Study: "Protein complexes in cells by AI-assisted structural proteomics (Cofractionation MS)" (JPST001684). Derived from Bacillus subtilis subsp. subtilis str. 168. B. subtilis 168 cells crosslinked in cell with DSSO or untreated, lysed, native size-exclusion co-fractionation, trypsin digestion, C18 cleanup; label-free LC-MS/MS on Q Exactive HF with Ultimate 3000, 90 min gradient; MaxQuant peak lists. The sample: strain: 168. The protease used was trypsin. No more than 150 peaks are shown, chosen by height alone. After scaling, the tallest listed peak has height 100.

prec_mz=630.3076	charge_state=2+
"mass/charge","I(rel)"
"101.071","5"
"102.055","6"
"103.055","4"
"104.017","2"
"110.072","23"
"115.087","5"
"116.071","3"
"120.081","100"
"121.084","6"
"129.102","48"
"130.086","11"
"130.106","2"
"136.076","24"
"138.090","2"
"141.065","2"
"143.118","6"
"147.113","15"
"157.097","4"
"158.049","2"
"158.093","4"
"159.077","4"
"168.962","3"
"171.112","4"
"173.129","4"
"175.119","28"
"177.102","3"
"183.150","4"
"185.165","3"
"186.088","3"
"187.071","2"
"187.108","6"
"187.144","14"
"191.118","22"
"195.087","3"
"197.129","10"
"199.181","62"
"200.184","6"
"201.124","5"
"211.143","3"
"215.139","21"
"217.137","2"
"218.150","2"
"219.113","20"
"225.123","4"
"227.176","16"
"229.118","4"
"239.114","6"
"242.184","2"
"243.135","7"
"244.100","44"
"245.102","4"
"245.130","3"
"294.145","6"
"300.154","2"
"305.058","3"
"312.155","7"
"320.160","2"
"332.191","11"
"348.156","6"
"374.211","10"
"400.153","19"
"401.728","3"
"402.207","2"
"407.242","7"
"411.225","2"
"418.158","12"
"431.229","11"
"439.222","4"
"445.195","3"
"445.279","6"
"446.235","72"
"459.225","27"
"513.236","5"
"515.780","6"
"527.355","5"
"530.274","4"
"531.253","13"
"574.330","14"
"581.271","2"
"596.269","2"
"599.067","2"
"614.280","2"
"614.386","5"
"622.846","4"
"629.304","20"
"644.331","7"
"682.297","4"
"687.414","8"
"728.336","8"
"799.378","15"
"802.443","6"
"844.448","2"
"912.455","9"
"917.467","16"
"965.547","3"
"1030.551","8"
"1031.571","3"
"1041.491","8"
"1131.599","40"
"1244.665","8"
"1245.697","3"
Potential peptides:
1) AFELAFQYDR (confidence 99%)
Mods: none; Chemical formula: C59H82N14O17; Precursor mass error: +1.9 ppm; Share of listed intensity explained: 25%; Backbone bonds with an ion: 6 of 9; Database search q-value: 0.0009; Observed mass: 1258.601 Da
Explained peaks: 120.08 immonium F, 175.12 y1, 136.08 immonium Y, 191.12 a2, 219.11 b2, 799.38 y6, 912.46 y7, 1041.49 y8, 728.34 y5, 121.08 immonium F M+1, 102.06 immonium E, 348.16 b3, 101.07 immonium Q, 158.09 y1-17, 581.27 y4, 320.16 a3